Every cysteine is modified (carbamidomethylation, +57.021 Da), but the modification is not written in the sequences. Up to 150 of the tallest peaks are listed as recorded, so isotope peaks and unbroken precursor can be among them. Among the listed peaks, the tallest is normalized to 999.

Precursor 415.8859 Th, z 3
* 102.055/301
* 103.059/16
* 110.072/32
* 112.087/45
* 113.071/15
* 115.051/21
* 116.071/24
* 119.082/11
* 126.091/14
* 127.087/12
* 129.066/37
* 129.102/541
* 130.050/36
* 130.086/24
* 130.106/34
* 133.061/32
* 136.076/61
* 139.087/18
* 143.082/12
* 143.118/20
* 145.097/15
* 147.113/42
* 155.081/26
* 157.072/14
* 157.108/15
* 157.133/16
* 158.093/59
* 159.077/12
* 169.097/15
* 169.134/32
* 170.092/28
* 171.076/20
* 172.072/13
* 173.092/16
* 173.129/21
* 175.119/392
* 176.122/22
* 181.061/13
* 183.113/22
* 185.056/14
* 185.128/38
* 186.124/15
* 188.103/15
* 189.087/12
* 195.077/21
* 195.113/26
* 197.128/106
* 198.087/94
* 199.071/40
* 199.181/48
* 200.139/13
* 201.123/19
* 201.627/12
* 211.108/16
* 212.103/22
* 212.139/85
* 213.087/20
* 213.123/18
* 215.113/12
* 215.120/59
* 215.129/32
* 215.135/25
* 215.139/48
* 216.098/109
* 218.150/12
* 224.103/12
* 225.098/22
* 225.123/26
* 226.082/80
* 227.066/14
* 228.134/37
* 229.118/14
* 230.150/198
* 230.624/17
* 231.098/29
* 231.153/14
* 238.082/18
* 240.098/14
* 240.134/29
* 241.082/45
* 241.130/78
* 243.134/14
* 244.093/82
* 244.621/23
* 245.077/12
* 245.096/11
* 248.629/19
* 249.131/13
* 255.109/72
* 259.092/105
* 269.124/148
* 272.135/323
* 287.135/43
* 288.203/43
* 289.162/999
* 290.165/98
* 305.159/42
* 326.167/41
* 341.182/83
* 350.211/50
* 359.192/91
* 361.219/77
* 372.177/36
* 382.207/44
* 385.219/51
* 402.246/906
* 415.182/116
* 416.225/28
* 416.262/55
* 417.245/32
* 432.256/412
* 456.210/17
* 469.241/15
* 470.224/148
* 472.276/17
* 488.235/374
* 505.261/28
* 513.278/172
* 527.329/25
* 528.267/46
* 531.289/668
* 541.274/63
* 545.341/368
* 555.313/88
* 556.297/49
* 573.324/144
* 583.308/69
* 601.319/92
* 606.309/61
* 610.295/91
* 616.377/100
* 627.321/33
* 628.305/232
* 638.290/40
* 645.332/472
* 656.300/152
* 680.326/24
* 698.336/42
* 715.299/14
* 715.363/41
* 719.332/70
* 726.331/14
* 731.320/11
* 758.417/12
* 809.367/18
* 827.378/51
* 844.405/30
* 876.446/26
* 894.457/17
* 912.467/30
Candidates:
#1 TKEEINELNR	high
Mods: none; Formula: C51H88N16O20; Mass error: -0.2 ppm; Precursor neutral mass: 1244.636 Da
Identified fragments:
  175.119 y1
  289.162 y2
  402.246 y3
  531.289 y4
  645.332 y5
  758.417 y6
  230.150 b2
  359.192 b3
  488.235 b4
  244.621 b4 2+
  601.319 b5
  715.363 b6
  844.405 b7
  157.108 y1-H2O
  158.093 y1-NH3
  272.135 y2-NH3
  385.219 y3-NH3
  513.278 y4-H2O
  627.321 y5-H2O
  628.305 y5-NH3
  212.139 b2-H2O
  213.123 b2-NH3
  341.182 b3-H2O
  470.224 b4-H2O
  583.308 b5-H2O
  698.336 b6-NH3
  827.378 b7-NH3
  573.324 a5
  200.139 internal IN-CO
  215.139 internal EI-CO
  216.098 internal NE-CO
  225.123 internal EI-H2O
  226.082 internal NE-H2O
  228.134 internal IN
  231.098 internal EE-CO
  241.082 internal EE-H2O
  243.134 internal EI
  244.093 internal NE
  259.092 internal EE
  372.177 internal EEI
  102.055 immonium E
  112.087 immonium R-NH3
  103.059 immonium E iso1
  176.122 y1 iso1
  231.153 b2 iso1
  245.096 internal NE iso1
  290.165 y2 iso1

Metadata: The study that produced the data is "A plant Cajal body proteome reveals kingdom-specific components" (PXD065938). Material from Nicotiana benthamiana was analysed. Recorded for this sample: material: leaf; extract: streptavidin-enriched biotinylated proteins; treatment: biotin labelling; method: Q Exactive HF, top7; pooled peak list. Digest: trypsin. Multiply charged fragments may be listed at their singly charged m/z, since the data were charge-deconvoluted.